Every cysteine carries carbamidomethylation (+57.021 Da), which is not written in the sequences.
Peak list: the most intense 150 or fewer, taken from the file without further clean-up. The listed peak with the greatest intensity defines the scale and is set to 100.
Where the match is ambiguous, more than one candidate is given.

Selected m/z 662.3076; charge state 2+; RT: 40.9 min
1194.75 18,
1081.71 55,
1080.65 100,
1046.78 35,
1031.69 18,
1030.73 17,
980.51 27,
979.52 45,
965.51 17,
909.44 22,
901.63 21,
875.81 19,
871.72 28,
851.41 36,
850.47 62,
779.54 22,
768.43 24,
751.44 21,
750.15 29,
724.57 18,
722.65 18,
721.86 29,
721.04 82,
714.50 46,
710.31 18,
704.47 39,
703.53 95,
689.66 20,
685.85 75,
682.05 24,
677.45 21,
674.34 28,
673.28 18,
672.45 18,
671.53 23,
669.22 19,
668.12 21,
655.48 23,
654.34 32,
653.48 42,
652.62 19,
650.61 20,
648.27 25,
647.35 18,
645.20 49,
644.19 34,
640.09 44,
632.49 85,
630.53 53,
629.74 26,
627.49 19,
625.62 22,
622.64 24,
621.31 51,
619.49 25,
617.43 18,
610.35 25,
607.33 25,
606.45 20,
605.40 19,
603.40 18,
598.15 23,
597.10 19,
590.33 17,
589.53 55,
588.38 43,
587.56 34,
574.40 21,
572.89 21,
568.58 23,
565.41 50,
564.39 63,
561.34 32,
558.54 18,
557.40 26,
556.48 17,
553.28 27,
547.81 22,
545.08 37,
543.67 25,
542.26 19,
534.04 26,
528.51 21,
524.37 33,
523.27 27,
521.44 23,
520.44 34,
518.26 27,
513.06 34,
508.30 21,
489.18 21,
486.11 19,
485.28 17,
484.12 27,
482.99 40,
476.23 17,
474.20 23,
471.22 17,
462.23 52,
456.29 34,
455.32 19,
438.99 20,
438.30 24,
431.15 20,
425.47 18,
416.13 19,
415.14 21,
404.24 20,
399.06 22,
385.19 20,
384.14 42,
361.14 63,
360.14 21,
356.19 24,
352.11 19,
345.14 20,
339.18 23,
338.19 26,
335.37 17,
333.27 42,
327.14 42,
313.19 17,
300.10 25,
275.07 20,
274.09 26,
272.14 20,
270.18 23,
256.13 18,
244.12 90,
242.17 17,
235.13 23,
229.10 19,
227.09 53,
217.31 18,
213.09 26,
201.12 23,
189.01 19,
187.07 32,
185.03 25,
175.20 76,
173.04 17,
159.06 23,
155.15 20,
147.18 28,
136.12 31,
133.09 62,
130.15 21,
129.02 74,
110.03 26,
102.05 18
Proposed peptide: DQTEFAAVEADK (prob. 0.99)
Modifications: none
Formula: C56H86N14O23
Bonds covered: 9 of 11
Protein match: Membrane protein FtsH1 (TGME49_259260, S8F7C1)
Organism: Toxoplasma gondii
Observed mass: 1322.601 Da
Fragment assignments: 147.18 y1 +K, 333.27 y3 +AD, 462.23 y4 +E, 561.34 y5 +V, 632.49 y6 +A, 703.53 y7 +A, 850.47 y8 +F, 979.52 y9 +E, 1080.65 y10 +T, 244.12 b2 +DQ, 345.14 b3 +T, 474.20 b4 +E, 621.31 b5 +F, 227.09 b2-NH3, 327.14 b3-H2O, 674.34 b6-H2O, 653.48 precursor-H2O++, 704.47 y7 iso1, 851.41 y8 iso1, 980.51 y9 iso1, 1081.71 y10 iso1

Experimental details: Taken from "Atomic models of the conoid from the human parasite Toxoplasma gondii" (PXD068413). The sample analysed here came from Toxoplasma gondii. Digestion: trypsin. Data were collected on Orbitrap Eclipse. Low-resolution MS/MS; allow 0.5 m/z on fragment masses.